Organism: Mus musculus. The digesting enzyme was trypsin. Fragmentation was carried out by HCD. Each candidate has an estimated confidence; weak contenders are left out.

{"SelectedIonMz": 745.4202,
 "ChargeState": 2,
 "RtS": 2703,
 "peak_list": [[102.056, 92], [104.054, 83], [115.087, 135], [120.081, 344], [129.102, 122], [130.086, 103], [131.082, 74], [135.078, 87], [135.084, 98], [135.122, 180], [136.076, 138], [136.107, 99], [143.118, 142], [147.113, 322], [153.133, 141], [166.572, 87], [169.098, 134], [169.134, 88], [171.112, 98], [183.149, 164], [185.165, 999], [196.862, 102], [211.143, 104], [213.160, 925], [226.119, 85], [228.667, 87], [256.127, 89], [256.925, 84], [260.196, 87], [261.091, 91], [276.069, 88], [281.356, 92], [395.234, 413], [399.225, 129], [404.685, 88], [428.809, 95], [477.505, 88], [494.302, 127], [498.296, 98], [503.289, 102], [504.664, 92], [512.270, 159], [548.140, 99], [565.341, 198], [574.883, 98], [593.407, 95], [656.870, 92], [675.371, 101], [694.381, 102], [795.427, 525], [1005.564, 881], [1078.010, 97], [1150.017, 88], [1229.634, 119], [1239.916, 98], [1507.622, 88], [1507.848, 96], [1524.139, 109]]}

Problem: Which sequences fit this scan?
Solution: VLASNPITEAVGNAK(+6) (confident)

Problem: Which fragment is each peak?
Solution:
153.13 → y1 +K(+6)
395.23 → y4 +GNA
494.30 → y5 +V
565.34 → y6 +A
694.38 → y7 +E
795.43 → y8 +T
1005.56 → y10 +PI
503.29 → y10^2
213.16 → b2 +VL
135.12 → y1-18
136.11 → y1-17
185.17 → a2
143.12 → internal-AV-28
171.11 → internal-AV
183.15 → internal-PI-28
211.14 → internal-PI
512.27 → internal-PITEA
102.06 → imm E

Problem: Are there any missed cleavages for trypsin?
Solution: Zero.

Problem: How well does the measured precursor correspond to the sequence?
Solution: With a calculated m/z of 745.4194, the error comes to +1.0 ppm.